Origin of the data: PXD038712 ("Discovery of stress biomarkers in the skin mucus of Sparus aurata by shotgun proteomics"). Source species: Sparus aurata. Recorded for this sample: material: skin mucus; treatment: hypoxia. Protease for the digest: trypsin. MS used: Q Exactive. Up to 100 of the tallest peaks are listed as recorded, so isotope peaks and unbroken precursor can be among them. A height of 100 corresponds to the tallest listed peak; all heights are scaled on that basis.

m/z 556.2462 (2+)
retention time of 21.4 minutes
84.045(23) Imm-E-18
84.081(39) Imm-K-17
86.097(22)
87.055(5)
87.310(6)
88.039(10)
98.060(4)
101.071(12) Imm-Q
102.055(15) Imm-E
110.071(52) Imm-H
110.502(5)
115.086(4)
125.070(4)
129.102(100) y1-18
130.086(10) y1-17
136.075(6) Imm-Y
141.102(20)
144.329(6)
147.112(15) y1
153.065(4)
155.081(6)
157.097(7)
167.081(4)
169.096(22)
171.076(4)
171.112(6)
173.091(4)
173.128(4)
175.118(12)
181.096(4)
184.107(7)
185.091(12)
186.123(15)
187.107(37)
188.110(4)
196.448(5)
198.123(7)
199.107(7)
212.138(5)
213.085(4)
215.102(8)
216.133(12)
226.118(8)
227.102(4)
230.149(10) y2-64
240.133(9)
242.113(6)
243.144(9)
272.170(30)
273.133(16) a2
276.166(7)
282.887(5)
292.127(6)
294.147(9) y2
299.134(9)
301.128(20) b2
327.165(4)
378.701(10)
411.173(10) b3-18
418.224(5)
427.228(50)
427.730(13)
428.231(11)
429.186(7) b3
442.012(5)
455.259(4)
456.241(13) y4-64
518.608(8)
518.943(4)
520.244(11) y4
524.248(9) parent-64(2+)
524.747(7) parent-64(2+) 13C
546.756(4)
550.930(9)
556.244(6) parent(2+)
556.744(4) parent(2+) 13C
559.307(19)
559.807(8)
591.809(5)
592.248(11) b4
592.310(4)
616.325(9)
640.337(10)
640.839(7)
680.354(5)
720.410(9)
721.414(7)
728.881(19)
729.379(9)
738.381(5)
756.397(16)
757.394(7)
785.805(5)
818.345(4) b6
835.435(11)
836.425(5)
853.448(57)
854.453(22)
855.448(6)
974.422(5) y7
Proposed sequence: HYQYPEM[Oxidation]K
Probability correct: 99%
Also possible: none
Calculated mass: 1110.4804 Da; Source protein: ATP-binding cassette sub-family E member 1 (ABCE1, A0A671TQV9); Measured neutral mass: 1110.478 Da; Residues whose order the peaks leave open: P5-E6